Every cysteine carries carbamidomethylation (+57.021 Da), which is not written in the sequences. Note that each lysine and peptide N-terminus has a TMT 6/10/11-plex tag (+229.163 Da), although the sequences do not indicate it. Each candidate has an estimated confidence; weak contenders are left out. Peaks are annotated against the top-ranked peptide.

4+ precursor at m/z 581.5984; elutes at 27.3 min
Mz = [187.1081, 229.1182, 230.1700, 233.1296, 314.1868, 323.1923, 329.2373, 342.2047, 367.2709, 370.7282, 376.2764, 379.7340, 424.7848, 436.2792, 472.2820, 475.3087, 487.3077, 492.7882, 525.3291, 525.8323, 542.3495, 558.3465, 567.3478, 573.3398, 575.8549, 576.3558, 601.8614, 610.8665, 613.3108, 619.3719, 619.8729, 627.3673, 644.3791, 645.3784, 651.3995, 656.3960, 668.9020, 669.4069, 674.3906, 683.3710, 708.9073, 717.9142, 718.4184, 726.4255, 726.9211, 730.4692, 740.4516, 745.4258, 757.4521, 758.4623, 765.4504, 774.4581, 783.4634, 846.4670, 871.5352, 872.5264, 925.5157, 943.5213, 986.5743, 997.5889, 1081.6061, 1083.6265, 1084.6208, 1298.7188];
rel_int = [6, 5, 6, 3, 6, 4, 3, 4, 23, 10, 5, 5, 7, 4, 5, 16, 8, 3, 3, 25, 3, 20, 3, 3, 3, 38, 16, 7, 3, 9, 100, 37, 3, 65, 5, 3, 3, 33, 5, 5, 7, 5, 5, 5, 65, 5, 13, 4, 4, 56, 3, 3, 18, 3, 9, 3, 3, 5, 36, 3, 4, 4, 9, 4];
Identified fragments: y1 +K (376.2764); y2^2 +K (367.2709); y3^2 +D (424.7848); y4^2 +T (475.3087); y5^2 +T (525.8323); y6^2 +T (576.3558); y7^2 +S (619.8729); y8^2 +V (669.4069); y9^2 +D (726.9211); y10^2 +L (783.4634); b1 +V (329.2373); b3 +SA (487.3077); b4 +A (558.3465); b5 +S (645.3784); b6 +L (758.4623); b8 +LD (986.5743); y6-H2O^2 (567.3478); y7-H2O^2 (610.8665); y9-H2O^2 (717.9142); y10-H2O^2 (774.4581); b5-H2O (627.3673); b6-H2O (740.4516); a6 (730.4692); int VS (187.1081); int LD (229.1182); int LLD (342.2047); tag ion (230.1700); y9-H2O^2 isotope (718.4184)
Candidates:
- VSAASLLDVSTTTDKK, 0.99
PTMs: only the fixed ones
Chemical formula: C93[13C]12H182N21[15N]3O33
Calculated mass: 2322.3615 Da
Precursor mass error: +1.3 ppm
Matched intensity: 78%
Protein: Oxygen-evolving enhancer protein 2, chloroplastic (PSBP, P11471)
Location: 165-180
Taxon: Chlamydomonas reinhardtii

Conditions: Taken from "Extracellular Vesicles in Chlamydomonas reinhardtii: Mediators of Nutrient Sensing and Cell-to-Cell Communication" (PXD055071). Organism(s): Chlamydomonas reinhardtii. Conditions of this sample: material: extracellular vesicles from culture medium. The digesting enzyme was trypsin. Instrument = Orbitrap Fusion; fragmentation = HCD.